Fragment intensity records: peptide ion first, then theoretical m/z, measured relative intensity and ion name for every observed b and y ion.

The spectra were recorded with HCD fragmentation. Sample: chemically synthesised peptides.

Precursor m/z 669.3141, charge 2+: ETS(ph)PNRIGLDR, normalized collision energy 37
  940.532; 2 y8
  573.336; 31 y5
  470.770; 100 y8²⁺
  460.251; 39 y4
  403.230; 4 y3
  365.222; 4 y6²⁺
  290.146; 6 y2
  231.098; 2 b2
  175.119; 99 y1

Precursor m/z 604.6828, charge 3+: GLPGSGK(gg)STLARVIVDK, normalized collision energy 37
  1400.822; 5 y12
  1343.801; 5 y11
  1101.663; 59 y10
  1014.631; 23 y9
  913.583; 19 y8
  821.468; 56 y15²⁺
  800.499; 22 y7
  772.941; 100 y14²⁺
  744.431; 45 y13²⁺
  729.462; 10 y6
  726.420; 5 b14²⁺
  700.915; 27 y12²⁺
  672.404; 15 y11²⁺
  573.361; 5 y5
  551.335; 14 y10²⁺
  474.292; 11 y4
  361.208; 44 y3
  268.166; 4 b3
  262.140; 90 y2
  171.113; 25 b2
  147.113; 82 y1

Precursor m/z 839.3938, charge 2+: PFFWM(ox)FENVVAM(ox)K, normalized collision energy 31
  1286.591; 14 y10
  1214.534; 18 b9
  1115.466; 9 b8
  1100.511; 15 y9
  1001.423; 6 b7
  953.476; 18 y8
  806.408; 13 y7
  725.312; 14 b5
  717.333; 6 y11²⁺
  677.365; 9 y6
  578.276; 13 b4
  563.322; 8 y5
  464.254; 23 y4
  392.197; 52 b3
  365.185; 43 y3
  294.148; 29 y2
  245.128; 100 b2
  147.113; 31 y1

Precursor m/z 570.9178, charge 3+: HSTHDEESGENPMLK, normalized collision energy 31
  1248.541; 2 y11
  1223.456; 7 b11
  1133.514; 9 y10
  1109.413; 3 b10
  1004.472; 24 y9
  980.370; 2 b9
  875.429; 63 y8
  836.317; 12 b7
  788.397; 46 y7
  787.344; 13 y14²⁺
  731.376; 10 y6
  726.278; 8 b13²⁺
  707.274; 10 b6
  693.304; 6 y12²⁺
  660.758; 17 b12²⁺
  612.232; 100 b11²⁺
  602.333; 18 y5
  578.232; 18 b5
  555.210; 34 b10²⁺
  490.689; 12 b9²⁺
  488.290; 38 y4
  463.205; 13 b4
  462.178; 28 b8²⁺
  418.662; 80 b7²⁺
  391.237; 3 y3
  354.141; 93 b6²⁺
  326.146; 2 b3
  289.620; 80 b5²⁺
  260.197; 27 y2
  232.106; 22 b4²⁺
  225.098; 8 b2
  147.113; 31 y1

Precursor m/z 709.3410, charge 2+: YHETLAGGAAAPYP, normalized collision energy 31
  971.458; 100 b10
  900.421; 49 b9
  829.384; 16 b8
  772.362; 8 b7
  715.341; 23 b6
  644.304; 13 b5
  531.220; 7 b4
  518.261; 6 y5
  486.233; 7 b10²⁺
  450.714; 11 b9²⁺
  447.224; 22 y4
  430.172; 7 b3
  301.130; 8 b2

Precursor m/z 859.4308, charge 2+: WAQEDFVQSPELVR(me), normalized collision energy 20
  1529.727; 13 b13
  1460.738; 6 y12
  1430.659; 2 b12
  1332.679; 28 y11
  1317.575; 2 b11
  1203.637; 31 y10
  1091.479; 28 b9
  1088.610; 31 y9
  1004.447; 46 b8
  941.541; 53 y8
  876.389; 56 b7
  842.473; 100 y7
  777.320; 26 b6
  766.391; 12 y13²⁺
  730.873; 67 y12²⁺
  714.414; 86 y6
  630.252; 27 b5
  627.382; 59 y5
  530.330; 2 y4
  515.225; 18 b4
  401.287; 4 y3
  386.182; 16 b3
  288.203; 6 y2
  258.124; 5 b2
  189.135; 19 y1

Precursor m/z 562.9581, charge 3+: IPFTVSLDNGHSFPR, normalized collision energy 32
  1329.655; 6 y12
  1228.607; 13 y11
  1129.538; 59 y10
  1042.506; 18 y9
  929.422; 53 y8
  814.395; 31 y7
  787.392; 23 y14²⁺
  738.865; 52 y13²⁺
  700.353; 18 y6
  665.331; 100 y12²⁺
  645.361; 5 b6
  643.331; 15 y5
  614.807; 60 y11²⁺
  565.273; 94 y10²⁺
  521.757; 24 y9²⁺
  506.272; 56 y4
  465.215; 13 y8²⁺
  419.240; 17 y3
  407.701; 17 y7²⁺
  350.680; 5 y6²⁺
  322.169; 11 y5²⁺
  272.172; 31 y2
  211.144; 26 b2
  175.119; 17 y1

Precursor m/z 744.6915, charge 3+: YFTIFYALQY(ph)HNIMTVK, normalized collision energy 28
  1397.665; 13 y11
  1326.628; 13 y10
  1213.544; 14 y9
  1085.485; 17 y8
  1035.002; 19 y16²⁺
  961.468; 86 y15²⁺
  910.944; 33 y14²⁺
  854.402; 100 y13²⁺
  842.455; 5 y7
  780.868; 53 y12²⁺
  699.336; 36 y11²⁺
  663.817; 25 y10²⁺
  478.269; 10 y4
  412.187; 23 b3
  347.229; 11 y3
  311.139; 40 b2
  246.181; 6 y2
  147.113; 14 y1

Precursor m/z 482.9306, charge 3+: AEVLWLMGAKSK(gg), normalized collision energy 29
  1034.545; 12 y8
  848.466; 45 y7
  735.382; 99 y6
  712.403; 7 b6
  604.341; 100 y5
  599.319; 14 b5
  574.318; 2 y9²⁺
  550.302; 1 b10²⁺
  547.320; 32 y4
  517.776; 8 y8²⁺
  476.283; 17 y3
  413.239; 19 b4
  368.195; 5 y6²⁺
  348.188; 18 y2
  302.674; 1 y5²⁺
  274.164; 5 y4²⁺
  261.156; 7 y1
  201.087; 96 b2

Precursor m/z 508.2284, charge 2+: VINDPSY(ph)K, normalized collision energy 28
  916.381; 12 y7
  803.297; 96 y6
  689.254; 15 y5
  574.227; 100 y4
  477.174; 5 y3
  458.694; 4 y7²⁺
  442.230; 3 b4
  390.142; 5 y2
  327.203; 5 b3
  287.617; 2 y4²⁺
  213.160; 29 b2
  147.113; 3 y1

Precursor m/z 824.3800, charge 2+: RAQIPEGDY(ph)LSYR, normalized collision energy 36
  1491.652; 15 y12
  1292.556; 28 y10
  1223.546; 7 b10
  1179.472; 100 y9
  1110.462; 20 b9
  953.376; 45 y7
  896.355; 4 y6
  867.432; 100 b8
  781.328; 75 y5
  752.405; 5 b7
  695.383; 40 b6
  590.240; 12 y9²⁺
  555.734; 4 b9²⁺
  538.298; 5 y4
  469.288; 82 b4
  425.214; 17 y3
  356.204; 33 b3
  338.182; 25 y2
  228.146; 18 b2
  175.119; 77 y1

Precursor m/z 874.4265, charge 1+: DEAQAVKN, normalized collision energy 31
  759.400; 7 y7
  630.357; 9 y6
  614.278; 27 b6
  559.320; 5 y5
  515.210; 100 b5
  444.173; 36 b4
  431.261; 18 y4
  360.224; 20 y3
  316.114; 21 b3
  261.156; 47 y2
  245.077; 22 b2